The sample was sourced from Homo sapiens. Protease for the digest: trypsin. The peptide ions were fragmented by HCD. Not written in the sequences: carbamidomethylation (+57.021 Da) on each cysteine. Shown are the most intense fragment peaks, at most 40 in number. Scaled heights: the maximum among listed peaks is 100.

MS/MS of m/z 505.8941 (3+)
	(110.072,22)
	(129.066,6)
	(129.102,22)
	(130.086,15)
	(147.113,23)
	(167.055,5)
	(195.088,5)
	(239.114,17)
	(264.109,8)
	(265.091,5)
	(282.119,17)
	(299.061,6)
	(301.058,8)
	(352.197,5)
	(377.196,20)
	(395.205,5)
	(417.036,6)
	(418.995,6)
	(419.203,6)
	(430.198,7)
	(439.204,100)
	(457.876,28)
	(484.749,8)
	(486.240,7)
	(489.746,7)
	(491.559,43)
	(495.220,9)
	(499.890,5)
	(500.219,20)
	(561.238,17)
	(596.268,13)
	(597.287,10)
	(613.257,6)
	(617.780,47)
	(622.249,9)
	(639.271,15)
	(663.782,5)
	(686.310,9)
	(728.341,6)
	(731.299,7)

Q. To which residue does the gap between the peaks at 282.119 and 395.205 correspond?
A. The gap comes to 113.086. The residue that fits is leucine or isoleucine (L/I), residue mass 113.084.

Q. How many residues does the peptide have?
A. Residues: 12.

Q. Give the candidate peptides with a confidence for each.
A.
1) [+43.0058]-THLEDERDNSEK [0.99]

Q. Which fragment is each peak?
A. 110.07 is immonium H, 129.10 is y1-H2O, 130.09 is y1-NH3, 147.11 is y1, 264.11 is b2-H2O, 282.12 is b2, 377.20 is b3-H2O, 395.21 is b3, 430.20 is y7-H2O^2, 439.20 is y7^2, 457.88 is y11^3, 495.22 is HLED internal, 499.89 is p-H2O^3, 500.22 is p-NH3^3, 561.24 is y9^2, 617.78 is y10^2, 639.27 is b5, 686.31 is y11^2